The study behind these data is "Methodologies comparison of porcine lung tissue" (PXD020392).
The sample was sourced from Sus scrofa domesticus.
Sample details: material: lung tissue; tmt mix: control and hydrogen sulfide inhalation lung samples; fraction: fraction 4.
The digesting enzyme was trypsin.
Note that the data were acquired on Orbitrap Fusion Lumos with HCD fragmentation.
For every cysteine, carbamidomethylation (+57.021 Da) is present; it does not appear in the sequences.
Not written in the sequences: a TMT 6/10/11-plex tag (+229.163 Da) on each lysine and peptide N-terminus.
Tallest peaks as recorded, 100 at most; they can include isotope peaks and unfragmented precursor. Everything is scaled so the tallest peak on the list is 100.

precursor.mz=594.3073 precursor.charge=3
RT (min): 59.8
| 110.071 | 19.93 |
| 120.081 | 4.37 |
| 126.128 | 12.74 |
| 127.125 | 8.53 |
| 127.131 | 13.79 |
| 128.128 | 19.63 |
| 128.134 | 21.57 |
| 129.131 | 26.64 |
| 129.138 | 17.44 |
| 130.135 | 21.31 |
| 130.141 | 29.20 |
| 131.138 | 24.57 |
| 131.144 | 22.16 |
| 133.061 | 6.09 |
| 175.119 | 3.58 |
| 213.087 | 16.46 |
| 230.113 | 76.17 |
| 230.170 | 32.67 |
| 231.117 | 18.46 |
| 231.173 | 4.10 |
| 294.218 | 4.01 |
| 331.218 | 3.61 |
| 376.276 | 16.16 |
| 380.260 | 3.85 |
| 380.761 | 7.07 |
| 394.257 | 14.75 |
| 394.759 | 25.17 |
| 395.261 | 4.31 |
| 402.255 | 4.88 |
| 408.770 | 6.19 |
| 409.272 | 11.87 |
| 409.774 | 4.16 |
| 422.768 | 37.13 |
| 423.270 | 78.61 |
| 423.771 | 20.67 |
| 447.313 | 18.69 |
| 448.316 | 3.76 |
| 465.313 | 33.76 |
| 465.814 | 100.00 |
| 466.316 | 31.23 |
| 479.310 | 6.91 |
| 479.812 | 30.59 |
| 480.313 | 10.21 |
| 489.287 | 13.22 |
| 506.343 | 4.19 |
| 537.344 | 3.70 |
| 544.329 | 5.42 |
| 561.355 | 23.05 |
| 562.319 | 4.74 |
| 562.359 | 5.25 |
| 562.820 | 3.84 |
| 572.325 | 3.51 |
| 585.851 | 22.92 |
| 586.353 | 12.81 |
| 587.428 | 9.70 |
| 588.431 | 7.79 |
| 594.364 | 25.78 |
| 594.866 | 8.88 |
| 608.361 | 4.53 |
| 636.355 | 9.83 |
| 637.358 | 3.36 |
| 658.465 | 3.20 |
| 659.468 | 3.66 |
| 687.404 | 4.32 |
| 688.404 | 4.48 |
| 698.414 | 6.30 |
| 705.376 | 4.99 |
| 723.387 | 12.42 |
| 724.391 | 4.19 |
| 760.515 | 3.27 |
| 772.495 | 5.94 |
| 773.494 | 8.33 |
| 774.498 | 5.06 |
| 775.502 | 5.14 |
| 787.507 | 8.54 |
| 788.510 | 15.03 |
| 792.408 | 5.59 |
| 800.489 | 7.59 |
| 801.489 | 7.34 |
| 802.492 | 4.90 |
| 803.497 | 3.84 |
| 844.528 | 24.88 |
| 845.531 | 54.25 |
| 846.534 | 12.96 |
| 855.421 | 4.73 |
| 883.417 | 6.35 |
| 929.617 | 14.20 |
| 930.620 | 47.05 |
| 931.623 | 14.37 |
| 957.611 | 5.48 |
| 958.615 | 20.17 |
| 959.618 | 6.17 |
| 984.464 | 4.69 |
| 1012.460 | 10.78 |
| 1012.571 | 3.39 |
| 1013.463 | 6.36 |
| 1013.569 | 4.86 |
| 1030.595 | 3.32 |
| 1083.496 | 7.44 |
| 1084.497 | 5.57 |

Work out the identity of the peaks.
[(110.071, "immonium H"), (120.081, "immonium F"), (126.128, "tag reporter"), (127.125, "tag reporter"), (127.131, "tag reporter"), (128.128, "tag reporter"), (128.134, "tag reporter"), (129.131, "tag reporter"), (129.138, "tag reporter"), (130.135, "tag reporter"), (130.141, "tag reporter"), (131.138, "tag reporter"), (131.144, "tag reporter"), (230.170, "intact tag"), (231.173, "intact tag isotope"), (331.218, "b1"), (376.276, "y1"), (402.255, "b2"), (447.313, "y2"), (448.316, "y2 isotope"), (489.287, "b3"), (544.329, "y3-NH3"), (561.355, "y3"), (562.359, "y3 isotope"), (608.361, "a4"), (636.355, "b4"), (637.358, "b4 isotope"), (698.414, "y4"), (705.376, "b5-H2O"), (723.387, "b5"), (724.391, "b5 isotope"), (855.421, "a6"), (883.417, "b6"), (984.464, "a7"), (1012.460, "b7"), (1013.463, "b7 isotope"), (1083.496, "b8"), (1084.497, "b8 isotope")]

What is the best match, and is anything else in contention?
TASFSCEAHNAK
ID confidence: 99%

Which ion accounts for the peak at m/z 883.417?
Ion: b6. m/z: 883.417. Corresponds to the first 6 residues (TASFSC), charge 1+.

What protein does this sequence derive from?
Tyrosine-protein kinase receptor UFO (AXL, A0A4X1SLL4), residues 193 to 204; number of other genes with the same peptide: 2.

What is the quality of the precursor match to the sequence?
The m/z calculates to 594.3066, so the error is +1.2 ppm.

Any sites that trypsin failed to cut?
None.